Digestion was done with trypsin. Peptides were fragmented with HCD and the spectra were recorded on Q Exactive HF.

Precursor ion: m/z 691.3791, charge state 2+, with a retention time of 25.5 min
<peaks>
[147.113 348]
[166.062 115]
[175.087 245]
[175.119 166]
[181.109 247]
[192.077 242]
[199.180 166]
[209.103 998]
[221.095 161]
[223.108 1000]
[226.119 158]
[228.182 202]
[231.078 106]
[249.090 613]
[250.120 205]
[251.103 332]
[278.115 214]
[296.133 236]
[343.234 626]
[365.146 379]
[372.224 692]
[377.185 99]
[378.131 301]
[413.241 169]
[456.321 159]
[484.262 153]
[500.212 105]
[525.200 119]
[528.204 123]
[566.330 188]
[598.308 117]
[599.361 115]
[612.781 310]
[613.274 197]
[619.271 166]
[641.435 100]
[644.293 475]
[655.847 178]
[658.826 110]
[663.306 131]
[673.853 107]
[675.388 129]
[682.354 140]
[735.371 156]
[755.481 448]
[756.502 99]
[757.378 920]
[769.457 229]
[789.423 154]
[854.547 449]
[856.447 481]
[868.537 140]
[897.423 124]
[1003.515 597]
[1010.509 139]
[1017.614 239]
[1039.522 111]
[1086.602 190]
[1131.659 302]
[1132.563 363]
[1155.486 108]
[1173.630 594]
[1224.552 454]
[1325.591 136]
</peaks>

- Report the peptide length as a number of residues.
  Residues: 11.

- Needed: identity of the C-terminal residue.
  Lysine, written K.

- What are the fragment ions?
  - 147.113: y1 +K
- 343.234: y3 +PV
- 456.321: y4 +L
- 641.435: y5 +K[+57.0215]
- 755.481: y6 +N
- 854.547: y7 +V
- 1017.614: y8 +Y
- 1131.659: y9 +N
- 566.330: y9^2+
- 251.103: b2 +SY
- 365.146: b3 +N
- 528.204: b4 +Y
- 1039.522: b8
- 223.108: a2
- 500.212: a4
- 377.185: internal-NYV

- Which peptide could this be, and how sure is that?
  {"SYNYVNK[+57.0215]LPVK": "90%"}

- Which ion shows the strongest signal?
  The signal at m/z 223.108 is annotated a2: the first 2 residues (SY), charge 1+, minus CO.

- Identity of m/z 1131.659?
  You are looking at y9 at m/z 1131.659, which corresponds to the last 9 residues (NYVNKLPVK), charge 1+.

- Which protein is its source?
  NPC intracellular cholesterol transporter 2 (NPC2, F7CIW5), residues 106 to 116.